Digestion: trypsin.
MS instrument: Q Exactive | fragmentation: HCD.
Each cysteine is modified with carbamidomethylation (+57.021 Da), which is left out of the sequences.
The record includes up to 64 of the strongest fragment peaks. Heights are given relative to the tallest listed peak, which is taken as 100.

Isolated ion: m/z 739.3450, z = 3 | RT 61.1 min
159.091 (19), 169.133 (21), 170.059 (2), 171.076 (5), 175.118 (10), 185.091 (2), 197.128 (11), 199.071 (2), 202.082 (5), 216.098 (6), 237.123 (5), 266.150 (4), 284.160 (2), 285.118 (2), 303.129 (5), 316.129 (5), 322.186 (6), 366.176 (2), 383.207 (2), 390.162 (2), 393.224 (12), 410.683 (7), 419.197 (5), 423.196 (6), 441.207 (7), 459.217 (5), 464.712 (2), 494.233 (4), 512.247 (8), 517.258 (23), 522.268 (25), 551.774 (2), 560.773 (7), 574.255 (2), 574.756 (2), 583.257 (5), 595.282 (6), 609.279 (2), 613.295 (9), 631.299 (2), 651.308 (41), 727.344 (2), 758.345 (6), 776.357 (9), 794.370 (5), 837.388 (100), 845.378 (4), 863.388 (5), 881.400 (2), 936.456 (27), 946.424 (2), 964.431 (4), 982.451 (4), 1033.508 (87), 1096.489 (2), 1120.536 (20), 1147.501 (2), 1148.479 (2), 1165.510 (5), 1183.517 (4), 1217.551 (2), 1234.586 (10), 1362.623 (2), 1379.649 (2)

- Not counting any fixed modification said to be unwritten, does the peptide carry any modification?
  Yes. Reportable: a diglycine remnant of ubiquitin on K3.

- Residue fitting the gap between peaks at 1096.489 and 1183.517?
  Gap: 87.028 | Match: serine (S) | Residue mass: 87.032

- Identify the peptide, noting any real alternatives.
  ESK(gg)ATYSTNSPVWEEAFR [very strong, 99%]

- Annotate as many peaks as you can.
  imm. W (159.091), int. PV-CO (169.133), y1+ (175.118), int. SP (185.091), int. PV (197.128), b2-H2O+ (199.071), int. NS (202.082), int. TN (216.098), int. SPV-H2O (266.150), int. SPV (284.160), int. STN-H2O (285.118), int. STN (303.129), int. WE (316.129), y2+ (322.186), int. PVW (383.207), int. STNS (390.162), y3+ (393.224), y6-NH3++ (410.683), y6++ (419.197), b7++ (441.207), b3+ (459.217), b4-H2O+ (512.247), y8++ (517.258), y4+ (522.268), y9-H2O++ (551.774), y9++ (560.773), b10-H2O++ (583.257), y10-NH3++ (609.279), b5-H2O+ (613.295), b5+ (631.299), y5+ (651.308), b6-H2O+ (776.357), b6+ (794.370), y6+ (837.388), b7-H2O+ (863.388), b7+ (881.400), y7+ (936.456), b8-H2O+ (964.431), b8+ (982.451), y8+ (1033.508), b9+ (1096.489), y9+ (1120.536), b10-H2O+ (1165.510), b10+ (1183.517), y10-NH3+ (1217.551), y10+ (1234.586), b12-NH3+ (1362.623), b12+ (1379.649)